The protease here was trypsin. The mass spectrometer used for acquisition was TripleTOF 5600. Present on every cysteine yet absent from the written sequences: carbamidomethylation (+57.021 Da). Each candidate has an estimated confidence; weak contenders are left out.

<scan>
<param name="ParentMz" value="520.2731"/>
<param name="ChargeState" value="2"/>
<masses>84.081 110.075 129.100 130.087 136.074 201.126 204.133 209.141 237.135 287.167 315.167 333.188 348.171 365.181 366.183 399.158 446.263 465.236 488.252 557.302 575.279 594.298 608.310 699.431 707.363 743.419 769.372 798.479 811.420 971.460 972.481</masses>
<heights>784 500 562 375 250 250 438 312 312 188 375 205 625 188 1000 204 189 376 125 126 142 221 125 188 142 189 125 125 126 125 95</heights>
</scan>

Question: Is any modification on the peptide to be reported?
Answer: Negative.

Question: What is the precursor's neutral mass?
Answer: 1038.532 Da = 2 × (m/z − 1.00728).

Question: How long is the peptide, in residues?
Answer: Residues: 9.

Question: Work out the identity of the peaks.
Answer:
| m/z | ion |
|---|---|
| 204.13 | y_2 |
| 446.26 | y_4 |
| 811.42 | y_7 |
| 366.18 | b_3 |
| 594.30 | b_5 |
| 707.36 | b_6 |
| 130.09 | y_1-NH3 |
| 315.17 | y_3-H2O |
| 557.30 | y_5-H2O |
| 348.17 | b_3-H2O |
| 201.13 | a_2 |
| 209.14 | internal HV-CO |
| 237.14 | internal HV |
| 84.08 | Imm-K-NH3 |

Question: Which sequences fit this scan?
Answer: DLHVEIEGK
Conf.: 99%

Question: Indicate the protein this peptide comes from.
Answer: Vegetative protein 296 (sufC, P80866), residues 10 to 18.

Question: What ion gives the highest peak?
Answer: m/z 366.183 corresponds to b_3, i.e. the first 3 residues (DLH), charge 1+.

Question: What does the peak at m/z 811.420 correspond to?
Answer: You are looking at y_7 at m/z 811.420, which corresponds to the last 7 residues (HVEIEGK), charge 1+.

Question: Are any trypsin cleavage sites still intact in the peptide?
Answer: Zero.